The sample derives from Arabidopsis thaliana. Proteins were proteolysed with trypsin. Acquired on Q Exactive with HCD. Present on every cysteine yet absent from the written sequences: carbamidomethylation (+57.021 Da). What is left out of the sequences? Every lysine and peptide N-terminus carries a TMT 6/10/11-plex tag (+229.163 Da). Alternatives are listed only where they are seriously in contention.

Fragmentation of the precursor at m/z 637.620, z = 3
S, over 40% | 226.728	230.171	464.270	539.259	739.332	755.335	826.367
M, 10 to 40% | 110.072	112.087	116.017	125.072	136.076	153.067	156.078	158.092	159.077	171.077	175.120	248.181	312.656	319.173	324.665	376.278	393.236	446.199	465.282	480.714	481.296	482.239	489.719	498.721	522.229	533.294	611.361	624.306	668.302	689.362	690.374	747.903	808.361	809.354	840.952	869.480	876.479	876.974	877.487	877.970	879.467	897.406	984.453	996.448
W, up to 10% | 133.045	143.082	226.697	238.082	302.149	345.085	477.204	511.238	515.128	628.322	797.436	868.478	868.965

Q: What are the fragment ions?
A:
mz,ion
112.087,imm. R-NH3
133.045,imm. C(cam)
136.076,imm. Y
143.082,internal AA
158.092,y1-NH3
159.077,internal SA
175.120,y1
230.171,intact tag
302.149,y3-NH3
319.173,y3
393.236,b1
464.270,b2
482.239,y4
522.229,y5-NH3
539.259,y5
624.306,b3
668.302,y6
739.332,b4
755.335,y7
808.361,b5-H2O
809.354,y8-NH3
826.367,b5
897.406,y9
984.453,y10

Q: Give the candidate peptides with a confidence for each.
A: YACDSTSAASEGYGSR
Match probability: 90%

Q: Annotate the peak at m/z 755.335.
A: That's y7 at m/z 755.335, in other words the last 7 residues (SEGYGSR), charge 1+.

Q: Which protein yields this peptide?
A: 2-oxoglutarate (2OG) and Fe(II)-dependent oxygenase superfamily protein (DL4195C, F4JLS2), residues 126 to 141; the same sequence is also encoded elsewhere (other genes: 3).

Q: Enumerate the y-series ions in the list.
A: y1, y3, y4, y5, y6, y7, y9 and y10.

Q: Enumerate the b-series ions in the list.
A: b1, b2, b3, b4 and b5.